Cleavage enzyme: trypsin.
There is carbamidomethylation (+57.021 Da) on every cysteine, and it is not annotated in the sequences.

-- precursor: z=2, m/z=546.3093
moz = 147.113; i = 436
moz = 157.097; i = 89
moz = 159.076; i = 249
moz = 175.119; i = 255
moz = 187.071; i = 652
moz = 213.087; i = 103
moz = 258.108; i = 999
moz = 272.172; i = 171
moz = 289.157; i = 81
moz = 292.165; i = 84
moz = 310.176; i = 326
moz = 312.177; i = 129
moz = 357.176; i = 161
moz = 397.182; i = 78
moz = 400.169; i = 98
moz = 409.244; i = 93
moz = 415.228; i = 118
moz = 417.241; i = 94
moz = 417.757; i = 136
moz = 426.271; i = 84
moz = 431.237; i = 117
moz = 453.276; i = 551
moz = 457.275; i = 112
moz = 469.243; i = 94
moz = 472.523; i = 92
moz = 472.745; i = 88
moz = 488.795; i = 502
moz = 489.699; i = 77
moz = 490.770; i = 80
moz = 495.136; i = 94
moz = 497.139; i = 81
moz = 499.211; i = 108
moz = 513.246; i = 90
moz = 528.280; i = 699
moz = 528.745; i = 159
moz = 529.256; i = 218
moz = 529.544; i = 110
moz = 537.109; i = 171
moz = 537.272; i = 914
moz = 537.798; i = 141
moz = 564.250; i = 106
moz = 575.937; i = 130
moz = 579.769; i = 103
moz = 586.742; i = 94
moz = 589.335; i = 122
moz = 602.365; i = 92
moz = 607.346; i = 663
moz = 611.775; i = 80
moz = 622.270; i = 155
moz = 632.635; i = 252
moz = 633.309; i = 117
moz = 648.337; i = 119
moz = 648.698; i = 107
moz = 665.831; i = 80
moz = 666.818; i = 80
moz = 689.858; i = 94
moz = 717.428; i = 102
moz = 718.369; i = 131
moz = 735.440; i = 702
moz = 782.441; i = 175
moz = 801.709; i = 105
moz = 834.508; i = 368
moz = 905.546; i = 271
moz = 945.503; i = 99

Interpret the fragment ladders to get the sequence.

The neutral mass of the precursor (m/z 546.3093, 2+) is 1090.604 Da.

With water plus a proton (19.018) as the starting point, the y ladder from the C-terminus reads:
y1 147.113: +128.095 = K
y2 310.176: +163.063 = Y
y3 409.244: +99.068 = V
y5 607.346: +198.102 = possibly P + T (order not shown)
y6 735.440: +128.094 = K
y7 834.508: +99.068 = V
y8 905.546: +71.038 = A
From the last y ion up to MH+: 186.07 = possibly W, or A + D, or E + G (order not shown)

We read the b series from the N-terminus, starting from a proton (1.007):
b? 187.071: +186.064 = possibly W, or A + D, or E + G (order not shown)
b? 258.108: +71.037 = A
b? 357.176: +99.068 = V
b? 782.441: +425.265 = residues not identified by this step
b? 945.503: +163.062 = Y
From the last b ion up to MH+ less water: 128.10 = K

Result: {186.064}AVK{198.102}VYK, incomplete where a mass is shown.

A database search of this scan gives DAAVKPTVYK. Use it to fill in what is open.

Gap 186.064 -> DA (186.064)
Gap 198.102 -> PT (198.100)
The peptide's calculated mass is 1090.602 Da.

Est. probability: 0.99
Ions assigned:
* 258.11 = b3
* 735.44 = y6
* 607.35 = y5
* 187.07 = b2
* 453.28 = y8 2+
* 488.80 = y9 2+
* 147.11 = y1
* 834.51 = y7
* 310.18 = y2
* 905.55 = y8
* 159.08 = a2
* 782.44 = b8
* 357.18 = b4
* 537.80 = prec-NH3 2+
* 417.76 = y7 2+
* 589.34 = y5-H2O
* 717.43 = y6-H2O
* 945.50 = b9
* 409.24 = y3
* 426.27 = internal VKPT
* 292.17 = y2-H2O